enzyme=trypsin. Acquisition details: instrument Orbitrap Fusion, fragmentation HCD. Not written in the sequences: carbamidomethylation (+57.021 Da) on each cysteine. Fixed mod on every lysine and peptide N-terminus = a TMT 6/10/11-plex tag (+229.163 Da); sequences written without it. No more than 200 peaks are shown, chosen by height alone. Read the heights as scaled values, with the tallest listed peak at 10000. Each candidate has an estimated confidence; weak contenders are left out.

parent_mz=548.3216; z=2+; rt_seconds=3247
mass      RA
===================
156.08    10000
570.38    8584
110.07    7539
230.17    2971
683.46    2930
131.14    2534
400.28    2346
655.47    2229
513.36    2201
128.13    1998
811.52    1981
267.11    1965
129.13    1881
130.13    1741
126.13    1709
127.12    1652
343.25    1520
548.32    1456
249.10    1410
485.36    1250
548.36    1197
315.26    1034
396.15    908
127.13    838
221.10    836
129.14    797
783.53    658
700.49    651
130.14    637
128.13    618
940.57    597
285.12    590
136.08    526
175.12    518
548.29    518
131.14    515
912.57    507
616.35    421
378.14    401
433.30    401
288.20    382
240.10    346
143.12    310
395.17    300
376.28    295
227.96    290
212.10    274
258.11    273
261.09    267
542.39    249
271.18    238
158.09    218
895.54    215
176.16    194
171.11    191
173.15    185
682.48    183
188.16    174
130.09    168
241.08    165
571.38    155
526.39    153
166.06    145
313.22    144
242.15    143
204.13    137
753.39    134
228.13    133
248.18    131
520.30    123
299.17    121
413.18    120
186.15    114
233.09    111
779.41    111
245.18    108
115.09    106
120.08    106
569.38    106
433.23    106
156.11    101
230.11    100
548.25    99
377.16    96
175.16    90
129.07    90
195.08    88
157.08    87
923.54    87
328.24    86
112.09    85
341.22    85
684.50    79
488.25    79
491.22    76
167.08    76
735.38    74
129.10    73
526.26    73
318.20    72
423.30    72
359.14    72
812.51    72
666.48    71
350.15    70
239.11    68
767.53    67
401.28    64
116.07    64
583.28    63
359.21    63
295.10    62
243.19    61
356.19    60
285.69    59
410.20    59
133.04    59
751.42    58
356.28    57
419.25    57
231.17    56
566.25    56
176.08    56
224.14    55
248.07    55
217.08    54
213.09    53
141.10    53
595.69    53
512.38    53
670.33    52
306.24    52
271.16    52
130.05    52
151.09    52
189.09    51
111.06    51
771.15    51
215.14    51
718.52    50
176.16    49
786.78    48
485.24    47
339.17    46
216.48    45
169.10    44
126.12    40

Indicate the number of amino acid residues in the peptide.
8 residues.

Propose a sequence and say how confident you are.
IGIGIQEH (99%)

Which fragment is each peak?
156.08 y1+, 285.12 y2+, 413.18 y3+, 526.26 y4+, 583.28 y5+, 753.39 y7+, 343.25 b1+, 400.28 b2+, 513.36 b3+, 570.38 b4+, 683.46 b5+, 811.52 b6+, 940.57 b7+, 267.11 y2-H2O+, 395.17 y3-H2O+, 396.15 y3-NH3+, 566.25 y5-NH3+, 735.38 y7-H2O+, 923.54 b7-NH3+, 315.26 a1+, 485.36 a3+, 542.39 a4+, 655.47 a5+, 783.53 a6+, 912.57 a7+, 548.32 p++, 143.12 internal-GI-CO, 171.11 internal-GI, 228.13 internal-GIG, 230.11 internal-QE-CO, 240.10 internal-QE-H2O, 242.15 internal-IQ, 258.11 internal-QE, 299.17 internal-GIQ, 341.22 internal-GIGI, 110.07 imm. H, 230.17 cleaved tag, 126.12 tag reporter, 126.13 tag reporter, 127.12 tag reporter, 127.13 tag reporter, 128.13 tag reporter, 128.13 tag reporter, 129.13 tag reporter, 129.14 tag reporter, 130.13 tag reporter, 130.14 tag reporter, 131.14 tag reporter, 131.14 tag reporter, 157.08 y1+ 13C, 231.17 cleaved tag 13C, 401.28 b2+ 13C, 571.38 b4+ 13C

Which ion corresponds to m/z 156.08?
At m/z 156.08: y1+, corresponding to the last residue (H), charge 1+.

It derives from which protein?
DNA damage-binding protein 1 (pic, Q9XYZ5), residues 390 to 397.